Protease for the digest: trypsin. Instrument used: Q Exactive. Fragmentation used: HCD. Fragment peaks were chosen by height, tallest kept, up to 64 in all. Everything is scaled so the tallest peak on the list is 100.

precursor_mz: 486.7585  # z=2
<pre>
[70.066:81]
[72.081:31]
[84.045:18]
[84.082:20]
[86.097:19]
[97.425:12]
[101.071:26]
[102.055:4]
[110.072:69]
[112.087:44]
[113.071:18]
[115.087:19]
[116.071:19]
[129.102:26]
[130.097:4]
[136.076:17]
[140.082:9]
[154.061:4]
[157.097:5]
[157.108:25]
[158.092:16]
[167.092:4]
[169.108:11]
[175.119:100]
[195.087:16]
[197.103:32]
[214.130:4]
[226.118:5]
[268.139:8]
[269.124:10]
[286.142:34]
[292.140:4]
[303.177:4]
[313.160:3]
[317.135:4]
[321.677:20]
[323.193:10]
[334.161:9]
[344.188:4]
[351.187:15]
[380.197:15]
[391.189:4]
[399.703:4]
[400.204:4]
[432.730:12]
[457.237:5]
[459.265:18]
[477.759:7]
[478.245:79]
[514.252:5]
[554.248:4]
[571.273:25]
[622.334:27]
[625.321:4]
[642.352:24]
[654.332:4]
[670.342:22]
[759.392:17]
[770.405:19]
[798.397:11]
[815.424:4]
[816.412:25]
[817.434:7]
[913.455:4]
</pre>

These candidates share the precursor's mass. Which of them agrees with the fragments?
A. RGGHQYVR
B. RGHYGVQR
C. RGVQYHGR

Answer: B

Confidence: secure
Matched peaks:
175.119: y1
478.245: parent-NH3²⁺
110.072: imm H
112.087: imm R-NH3
286.142: b5²⁺
197.103: b2-NH3
72.081: imm V
622.334: y5
129.102: int GV-CO
101.071: imm Q
157.108: y1-H2O
816.412: y7
571.273: b5
670.342: b6
770.405: a7
459.265: y4
84.045: imm Q-NH3
759.392: y6
136.076: imm Y
158.092: y1-NH3
195.087: int GH
380.197: y6²⁺
351.187: b3
798.397: b7
323.193: a3
334.161: b3-NH3
477.759: parent-H2O²⁺
514.252: b4
157.097: int GV
400.204: b7²⁺ isotope
167.092: int GH-CO
554.248: b5-NH3
399.703: b7²⁺
214.130: b2
303.177: y2
391.189: b7-NH3²⁺